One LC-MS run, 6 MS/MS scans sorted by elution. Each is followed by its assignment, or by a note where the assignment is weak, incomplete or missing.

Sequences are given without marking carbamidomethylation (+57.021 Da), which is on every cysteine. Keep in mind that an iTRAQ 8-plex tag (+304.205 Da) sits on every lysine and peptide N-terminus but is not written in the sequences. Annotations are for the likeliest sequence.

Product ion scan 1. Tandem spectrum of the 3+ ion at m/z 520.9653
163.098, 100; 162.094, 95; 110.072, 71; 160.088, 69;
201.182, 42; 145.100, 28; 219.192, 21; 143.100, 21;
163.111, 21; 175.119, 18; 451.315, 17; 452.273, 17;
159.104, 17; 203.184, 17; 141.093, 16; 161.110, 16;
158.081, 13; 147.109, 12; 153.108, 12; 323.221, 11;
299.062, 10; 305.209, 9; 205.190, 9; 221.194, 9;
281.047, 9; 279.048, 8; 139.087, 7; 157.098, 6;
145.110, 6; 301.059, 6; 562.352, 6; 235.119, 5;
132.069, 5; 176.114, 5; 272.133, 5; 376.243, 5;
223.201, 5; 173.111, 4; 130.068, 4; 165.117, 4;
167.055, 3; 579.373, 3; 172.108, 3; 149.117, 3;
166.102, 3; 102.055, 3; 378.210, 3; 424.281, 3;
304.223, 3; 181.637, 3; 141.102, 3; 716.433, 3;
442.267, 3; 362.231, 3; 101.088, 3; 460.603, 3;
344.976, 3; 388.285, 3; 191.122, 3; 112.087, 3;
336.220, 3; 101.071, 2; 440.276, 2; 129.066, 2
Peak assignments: none
Top hit: no confident match
Precursor neutral mass: 1559.874 Da

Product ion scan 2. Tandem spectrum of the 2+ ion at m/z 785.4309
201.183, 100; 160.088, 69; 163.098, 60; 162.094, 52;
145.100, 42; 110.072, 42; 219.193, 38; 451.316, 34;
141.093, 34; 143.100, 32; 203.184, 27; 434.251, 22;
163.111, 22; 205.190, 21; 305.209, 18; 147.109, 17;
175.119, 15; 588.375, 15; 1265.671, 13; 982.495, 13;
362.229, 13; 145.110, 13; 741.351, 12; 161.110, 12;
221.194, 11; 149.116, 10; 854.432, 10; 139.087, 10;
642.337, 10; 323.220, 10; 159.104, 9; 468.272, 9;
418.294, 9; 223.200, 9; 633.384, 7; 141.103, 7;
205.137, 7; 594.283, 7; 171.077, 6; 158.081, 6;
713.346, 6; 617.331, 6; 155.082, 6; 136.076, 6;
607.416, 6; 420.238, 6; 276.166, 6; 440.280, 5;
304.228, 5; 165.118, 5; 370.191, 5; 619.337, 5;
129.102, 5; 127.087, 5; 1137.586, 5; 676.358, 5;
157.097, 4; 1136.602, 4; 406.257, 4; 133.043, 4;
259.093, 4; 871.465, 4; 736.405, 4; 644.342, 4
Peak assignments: 110.072 = immonium H | 133.043 = immonium C(cam) | 305.209 = whole tag | 406.257 = a1 | 434.251 = b1 | 451.316 = y1 | 588.375 = y2 | 594.283 = b2 | 713.346 = a3 | 741.351 = b3 | 854.432 = b4 | 982.495 = b5 | 1136.602 = y6
Top hit: ECFLQHK (confidence 85%); else something unlisted (confidence 15%)
Chemical formula: C56[13C]14H112N18[15N]2O18S; Matched intensity: 19%; Bonds covered: 6 of 6; Source protein: Albumin (ALB, P02768); Position in protein: 124-130; Precursor neutral mass: 1568.847 Da

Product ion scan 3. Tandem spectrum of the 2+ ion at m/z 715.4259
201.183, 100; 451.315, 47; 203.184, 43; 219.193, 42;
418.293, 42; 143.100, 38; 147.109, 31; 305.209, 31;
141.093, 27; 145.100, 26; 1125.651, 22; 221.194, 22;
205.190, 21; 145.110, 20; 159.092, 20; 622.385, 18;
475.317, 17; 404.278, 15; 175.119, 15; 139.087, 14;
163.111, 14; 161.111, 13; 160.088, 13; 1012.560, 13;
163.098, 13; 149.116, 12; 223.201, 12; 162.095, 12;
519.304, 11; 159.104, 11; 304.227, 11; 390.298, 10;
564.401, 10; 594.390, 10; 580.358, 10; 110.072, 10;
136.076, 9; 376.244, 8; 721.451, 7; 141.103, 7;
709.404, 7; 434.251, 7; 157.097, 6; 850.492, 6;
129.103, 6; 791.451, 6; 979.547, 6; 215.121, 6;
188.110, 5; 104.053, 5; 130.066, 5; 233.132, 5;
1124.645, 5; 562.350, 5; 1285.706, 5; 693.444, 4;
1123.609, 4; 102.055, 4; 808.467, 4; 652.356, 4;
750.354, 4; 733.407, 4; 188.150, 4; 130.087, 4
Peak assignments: 102.055 = immonium E | 305.209 = whole tag | 390.298 = a1 | 418.293 = b1 | 451.315 = y1 | 475.317 = b2 | 562.350 = y2-H2O | 580.358 = y2 | 594.390 = a3 | 622.385 = b3 | 709.404 = y3 | 721.451 = b4 | 791.451 = y4-NH3 | 808.467 = y4 | 850.492 = b5 | 979.547 = b6 | 1012.560 = y6
Top hit: IGFVEEK (confidence 99%)
Chemical formula: C52[13C]14H108N14[15N]2O18; Matched intensity: 26%; Bonds covered: 6 of 6; Source protein: PDZ and LIM domain protein 5 (PDLIM5, Q96HC4); Position in protein: 456-462; Precursor neutral mass: 1428.837 Da

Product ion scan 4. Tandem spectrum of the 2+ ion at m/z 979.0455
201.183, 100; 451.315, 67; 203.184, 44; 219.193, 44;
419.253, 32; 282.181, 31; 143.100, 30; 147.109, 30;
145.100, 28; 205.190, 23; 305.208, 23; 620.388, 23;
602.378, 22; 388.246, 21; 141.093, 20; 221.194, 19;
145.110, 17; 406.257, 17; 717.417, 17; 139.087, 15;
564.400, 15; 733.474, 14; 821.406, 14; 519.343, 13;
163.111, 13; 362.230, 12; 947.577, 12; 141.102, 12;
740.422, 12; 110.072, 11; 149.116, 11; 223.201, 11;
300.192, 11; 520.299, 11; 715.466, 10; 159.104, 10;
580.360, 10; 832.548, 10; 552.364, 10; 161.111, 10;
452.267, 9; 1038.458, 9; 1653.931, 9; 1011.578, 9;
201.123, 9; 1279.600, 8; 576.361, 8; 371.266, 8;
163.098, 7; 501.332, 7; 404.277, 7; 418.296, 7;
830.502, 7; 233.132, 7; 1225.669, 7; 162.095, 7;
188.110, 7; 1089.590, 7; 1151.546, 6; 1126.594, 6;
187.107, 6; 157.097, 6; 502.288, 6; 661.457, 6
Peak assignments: 305.208 = whole tag | 419.253 = b1 | 451.315 = y1 | 502.288 = b2-H2O | 520.299 = b2 | 564.400 = y2 | 821.406 = b4 | 1038.458 = b6 | 1151.546 = b7 | 1279.600 = b8
Top hit: NTWDCGLQILK at M+1 (confidence 99%)
Chemical formula: C73[13C]14H142N22[15N]2O24S; Matched intensity: 19%; Bonds covered: 8 of 10; Source protein: Tricarboxylate transport protein, mitochondrial (SLC25A1, P53007); Position in protein: 258-268; Precursor neutral mass: 1956.076 Da (M+1 peak)

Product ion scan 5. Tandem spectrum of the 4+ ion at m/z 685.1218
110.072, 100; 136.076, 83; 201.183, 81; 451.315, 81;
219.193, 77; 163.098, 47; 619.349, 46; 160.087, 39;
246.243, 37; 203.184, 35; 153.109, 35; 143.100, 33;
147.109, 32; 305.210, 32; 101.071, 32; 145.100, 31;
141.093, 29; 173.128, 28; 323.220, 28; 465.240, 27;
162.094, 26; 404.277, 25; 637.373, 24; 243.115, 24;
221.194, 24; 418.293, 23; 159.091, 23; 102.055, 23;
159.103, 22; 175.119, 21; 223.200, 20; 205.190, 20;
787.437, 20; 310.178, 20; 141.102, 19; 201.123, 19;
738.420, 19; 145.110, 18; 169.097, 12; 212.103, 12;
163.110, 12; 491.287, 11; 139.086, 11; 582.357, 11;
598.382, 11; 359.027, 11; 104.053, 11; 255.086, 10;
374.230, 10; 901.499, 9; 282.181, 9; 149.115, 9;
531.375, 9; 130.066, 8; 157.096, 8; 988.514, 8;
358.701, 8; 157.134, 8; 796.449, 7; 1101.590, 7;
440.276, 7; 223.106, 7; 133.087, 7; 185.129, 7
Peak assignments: 101.071 = immonium Q | 102.055 = immonium E | 136.076 = immonium Y | 159.091 = immonium W | 305.210 = whole tag | 451.315 = y1 | 491.287 = b1 | 619.349 = b2 | 637.373 = y3 | 738.420 = y4 | 787.437 = b4 | 901.499 = y5 | 988.514 = y6 | 1101.590 = y7
Top hit: WQPAIATVDSYVISYTGEK at M+1 (confidence 99%)
Chemical formula: C112[13C]14H194N28[15N]2O37; Matched intensity: 27%; Bonds covered: 9 of 18; Source protein: Tenascin (TNC, P24821); Position in protein: 1819-1837; Precursor neutral mass: 2736.458 Da (M+1 peak)

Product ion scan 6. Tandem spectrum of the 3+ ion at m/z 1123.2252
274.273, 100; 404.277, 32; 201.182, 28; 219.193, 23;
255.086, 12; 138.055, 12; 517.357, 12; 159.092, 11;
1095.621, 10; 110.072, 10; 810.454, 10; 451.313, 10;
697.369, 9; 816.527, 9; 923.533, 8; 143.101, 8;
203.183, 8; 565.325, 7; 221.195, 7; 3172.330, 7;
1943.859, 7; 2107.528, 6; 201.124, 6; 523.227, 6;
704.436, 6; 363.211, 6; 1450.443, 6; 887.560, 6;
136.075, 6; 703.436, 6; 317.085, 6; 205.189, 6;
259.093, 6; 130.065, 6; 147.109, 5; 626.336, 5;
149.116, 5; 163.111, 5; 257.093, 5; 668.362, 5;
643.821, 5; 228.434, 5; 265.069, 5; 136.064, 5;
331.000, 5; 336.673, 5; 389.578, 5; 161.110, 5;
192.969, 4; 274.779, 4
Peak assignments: 110.072 = immonium H | 159.092 = immonium W | 404.277 = b1 | 517.357 = b2 | 626.336 = y5 | 697.369 = y6 | 703.436 = b3 | 704.436 = b3 isotope | 810.454 = y7 | 816.527 = b4 | 887.560 = b5 | 923.533 = y8 | 1095.621 = y10
Top hit: VLWLADCDVSDSSCSSLAATLLANHSLR at M+2 (confidence 90%)
Chemical formula: C136[13C]7H233N40[15N]O48S2; Matched intensity: 27%; Bonds covered: 10 of 27; Source protein: Ribonuclease inhibitor (RNH1, P13489); Position in protein: 374-401; Precursor neutral mass: 3366.654 Da (M+2 peak)

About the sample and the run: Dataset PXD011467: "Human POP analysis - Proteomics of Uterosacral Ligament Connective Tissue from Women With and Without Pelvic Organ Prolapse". Species of origin: Homo sapiens. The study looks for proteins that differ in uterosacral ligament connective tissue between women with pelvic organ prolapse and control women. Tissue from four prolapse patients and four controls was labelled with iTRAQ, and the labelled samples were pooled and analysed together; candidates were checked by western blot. Experimental condition: material: uterosacral ligament connective tissue. The digest was prepared with trypsin. Source instrument: Q Exactive.